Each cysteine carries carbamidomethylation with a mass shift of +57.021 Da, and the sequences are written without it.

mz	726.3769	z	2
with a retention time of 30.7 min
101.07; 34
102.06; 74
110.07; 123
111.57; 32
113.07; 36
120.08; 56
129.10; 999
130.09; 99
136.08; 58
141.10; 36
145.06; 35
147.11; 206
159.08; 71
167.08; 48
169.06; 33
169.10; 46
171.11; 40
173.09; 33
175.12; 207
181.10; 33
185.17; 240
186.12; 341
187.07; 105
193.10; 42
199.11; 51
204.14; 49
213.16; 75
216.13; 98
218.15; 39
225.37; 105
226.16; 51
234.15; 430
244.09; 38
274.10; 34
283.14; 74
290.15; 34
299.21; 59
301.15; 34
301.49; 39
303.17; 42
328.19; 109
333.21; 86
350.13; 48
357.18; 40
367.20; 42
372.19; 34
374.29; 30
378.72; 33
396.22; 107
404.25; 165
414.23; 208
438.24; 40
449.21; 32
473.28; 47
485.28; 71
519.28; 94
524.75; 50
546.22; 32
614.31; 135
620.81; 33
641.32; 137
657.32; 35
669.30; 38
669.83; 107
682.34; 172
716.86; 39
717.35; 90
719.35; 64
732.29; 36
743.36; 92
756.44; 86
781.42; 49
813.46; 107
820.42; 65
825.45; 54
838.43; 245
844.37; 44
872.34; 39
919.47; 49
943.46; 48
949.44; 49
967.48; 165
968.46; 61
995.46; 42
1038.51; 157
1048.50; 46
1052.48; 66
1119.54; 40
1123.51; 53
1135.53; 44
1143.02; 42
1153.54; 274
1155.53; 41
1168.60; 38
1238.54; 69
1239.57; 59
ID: LGKDAEGVYDAVSK
Confidence: 99%
PTMs: none
Molecular formula: C63H102N16O23
Calculated monoisotopic mass: 1450.7304 Da
Precursor mass error: +6.1 ppm
Observed mass: 1450.739 Da
Residues whose order the peaks leave open: none
Interpreted peaks:
- immonium E, 102.06
- y1-H2O, 129.10
- y1-NH3, 130.09
- immonium Y, 136.08
- y1, 147.11
- b2, 171.11
- y2-H2O, 216.13
- y2, 234.15
- b3, 299.21
- internal GKD, 301.15
- y3, 333.21
- internal YDA, 350.13
- internal AEGV, 357.18
- internal GKDA, 372.19
- b4-H2O, 396.22
- y4, 404.25
- b4, 414.23
- internal EGVY, 449.21
- b5, 485.28
- y5, 519.28
- b10++, 524.75
- b6, 614.31
- y12++, 641.32
- y13++, 669.83
- y6, 682.34
- y7, 781.42
- y8-H2O, 820.42
- y8, 838.43
- y9, 967.48
- y10, 1038.51
- b10, 1048.50
- b11, 1119.54
- y11-H2O, 1135.53
- y11, 1153.54

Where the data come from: Organism(s): Streptomyces peucetius subsp. caesius. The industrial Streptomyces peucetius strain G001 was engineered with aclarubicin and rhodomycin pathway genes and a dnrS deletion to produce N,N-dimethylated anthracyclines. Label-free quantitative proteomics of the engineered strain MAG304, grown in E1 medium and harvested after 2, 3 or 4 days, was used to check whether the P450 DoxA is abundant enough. Proteolysis: trypsin. Recorded with HCD fragmentation (instrument: Q Exactive HF).